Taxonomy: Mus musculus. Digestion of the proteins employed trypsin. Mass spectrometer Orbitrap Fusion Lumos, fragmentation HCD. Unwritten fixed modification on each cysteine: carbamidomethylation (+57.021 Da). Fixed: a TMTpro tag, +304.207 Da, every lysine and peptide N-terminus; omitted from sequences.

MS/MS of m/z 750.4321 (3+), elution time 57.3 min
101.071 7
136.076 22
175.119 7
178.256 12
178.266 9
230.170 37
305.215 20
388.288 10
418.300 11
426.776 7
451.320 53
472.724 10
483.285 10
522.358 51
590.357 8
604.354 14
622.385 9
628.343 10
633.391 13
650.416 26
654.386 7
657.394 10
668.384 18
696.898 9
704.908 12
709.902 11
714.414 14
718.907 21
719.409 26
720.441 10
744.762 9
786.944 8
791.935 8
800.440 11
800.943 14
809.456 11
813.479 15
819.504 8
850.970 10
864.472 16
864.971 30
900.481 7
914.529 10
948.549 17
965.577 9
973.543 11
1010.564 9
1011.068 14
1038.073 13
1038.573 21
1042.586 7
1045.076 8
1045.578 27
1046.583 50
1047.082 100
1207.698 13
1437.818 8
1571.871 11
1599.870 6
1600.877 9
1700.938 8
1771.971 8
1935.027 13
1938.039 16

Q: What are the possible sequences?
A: LYRVELEQTYQAK (99%)

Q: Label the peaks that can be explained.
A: 451.320 -> y(1), 522.358 -> y(2), 864.971 -> b(11)++ M+1, 719.409 -> b(9)++ M+1, 650.416 -> y(3), 136.076 -> imm. Y, 718.907 -> b(9)++, 305.215 -> whole tag, 668.384 -> b(8)++, 948.549 -> b(5)-NH3, 864.472 -> b(11)++, 813.479 -> y(4), 800.943 -> b(10)++ M+1, 604.354 -> b(7)++, 633.391 -> y(3)-NH3, 1207.698 -> b(7), 709.902 -> b(9)-H2O++, 800.440 -> b(10)++, 1571.871 -> a(10), 418.300 -> b(1), 914.529 -> y(5), 720.441 -> b(3)-NH3, 965.577 -> b(5), 744.762 -> parent-NH3+++, 1600.877 -> b(10) M+1, 819.504 -> b(4)-NH3, 1042.586 -> y(6), 101.071 -> imm. Q, 1599.870 -> b(10)

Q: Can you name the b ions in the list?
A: b1, b5, b7, b8, b9, b10 and b11.

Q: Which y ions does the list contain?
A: y1, y2, y3, y4, y5 and y6.

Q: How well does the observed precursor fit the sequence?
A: With a calculated m/z of 750.4310, the error comes to +1.4 ppm.